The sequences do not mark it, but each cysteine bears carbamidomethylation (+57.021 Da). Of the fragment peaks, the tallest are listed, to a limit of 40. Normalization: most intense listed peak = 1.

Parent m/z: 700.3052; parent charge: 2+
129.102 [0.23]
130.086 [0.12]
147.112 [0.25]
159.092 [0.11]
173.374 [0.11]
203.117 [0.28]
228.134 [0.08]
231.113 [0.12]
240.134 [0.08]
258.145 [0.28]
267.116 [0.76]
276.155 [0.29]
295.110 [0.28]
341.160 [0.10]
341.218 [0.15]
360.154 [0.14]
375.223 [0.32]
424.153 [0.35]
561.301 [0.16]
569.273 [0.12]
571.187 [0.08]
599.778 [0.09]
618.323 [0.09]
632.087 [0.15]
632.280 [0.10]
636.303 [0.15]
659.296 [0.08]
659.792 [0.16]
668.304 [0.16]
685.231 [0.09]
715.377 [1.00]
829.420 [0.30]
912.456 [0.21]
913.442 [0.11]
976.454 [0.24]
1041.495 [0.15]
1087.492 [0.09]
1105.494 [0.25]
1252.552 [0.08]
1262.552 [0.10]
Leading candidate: M[+15.9949]FEM[+15.9949]NPGWVEK, 99%
Backbone bonds with an ion: 9 of 10
Precursor neutral mass: 1398.596 Da
Residues the ladder does not order: M1-F2
Explained peaks: 147.112 (y1); 276.155 (y2); 375.223 (y3); 561.301 (y4); 618.323 (y5); 715.377 (y6); 829.420 (y7); 976.454 (y8); 1105.494 (y9); 295.110 (b2); 424.153 (b3); 571.187 (b4); 685.231 (b5); 129.102 (y1-H2O); 130.086 (y1-NH3); 258.145 (y2-H2O); 912.456 (y8-CH4SO); 1041.495 (y9-CH4SO); 1087.492 (y9-H2O); 231.113 (b2-CH4SO); 360.154 (b3-CH4SO); 267.116 (a2); 668.304 (precursor-CH4SO 2+); 341.160 (internal PGW); 569.273 (internal PGWVE); 159.092 (Imm-W)

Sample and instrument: Protease: trypsin. Tandem mass spectra were obtained on LTQ Orbitrap Velos by means of HCD fragmentation.